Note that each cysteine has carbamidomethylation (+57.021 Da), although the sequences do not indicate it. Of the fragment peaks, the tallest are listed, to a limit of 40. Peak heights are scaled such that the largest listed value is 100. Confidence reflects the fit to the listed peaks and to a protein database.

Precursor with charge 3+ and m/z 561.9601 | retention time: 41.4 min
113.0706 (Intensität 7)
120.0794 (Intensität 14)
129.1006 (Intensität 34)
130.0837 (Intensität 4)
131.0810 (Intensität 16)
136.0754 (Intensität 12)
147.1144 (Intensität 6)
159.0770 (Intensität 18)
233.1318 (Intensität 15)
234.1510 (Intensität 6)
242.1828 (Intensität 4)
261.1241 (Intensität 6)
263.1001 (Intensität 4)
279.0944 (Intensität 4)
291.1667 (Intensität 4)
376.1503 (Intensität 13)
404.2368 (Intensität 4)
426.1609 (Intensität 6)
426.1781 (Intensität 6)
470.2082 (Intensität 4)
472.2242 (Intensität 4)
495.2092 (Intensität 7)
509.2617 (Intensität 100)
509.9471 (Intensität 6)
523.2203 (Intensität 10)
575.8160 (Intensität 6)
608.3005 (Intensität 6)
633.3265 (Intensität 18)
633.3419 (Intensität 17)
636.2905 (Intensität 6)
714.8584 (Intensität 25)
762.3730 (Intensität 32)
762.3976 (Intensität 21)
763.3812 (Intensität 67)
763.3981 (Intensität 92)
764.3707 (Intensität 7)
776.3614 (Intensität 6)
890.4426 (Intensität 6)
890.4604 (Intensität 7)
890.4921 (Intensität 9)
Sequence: GTPYDFLKPCTIGSK - strong
Elemental formula: C76H118N18O23S
Explained intensity: 65%
Bond coverage: 10 of 14
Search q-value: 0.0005
Interpreted peaks: 509.2617 is y13(3+), 763.3812 is y13(2+), 129.1006 is y1-H2O, 762.3730 is y7, 714.8584 is y12(2+), 159.0770 is b2, 633.3265 is y11(2+), 131.0810 is a2, 120.0794 is F immonium, 376.1503 is PYD internal, 136.0754 is Y immonium, 523.2203 is PYDF internal, 890.4921 is y8, 147.1144 is y1, 234.1510 is y2, 426.1609 is YDF internal, 575.8160 is y10(2+), 776.3614 is b7-H2O, 472.2242 is PCTI internal, 130.0837 is y1-NH3, 291.1667 is y3, 404.2368 is y4

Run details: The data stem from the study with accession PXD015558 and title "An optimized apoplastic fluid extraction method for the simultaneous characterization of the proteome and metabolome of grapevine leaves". Species sampled: Vitis vinifera. Sample details: material: leaf apoplastic fluid; extract: apoplastic proteins, methanol/ammonium acetate precipitated, in-gel trypsin digest. The proteins were cleaved with trypsin. What were the spectra measured on? TripleTOF 6600.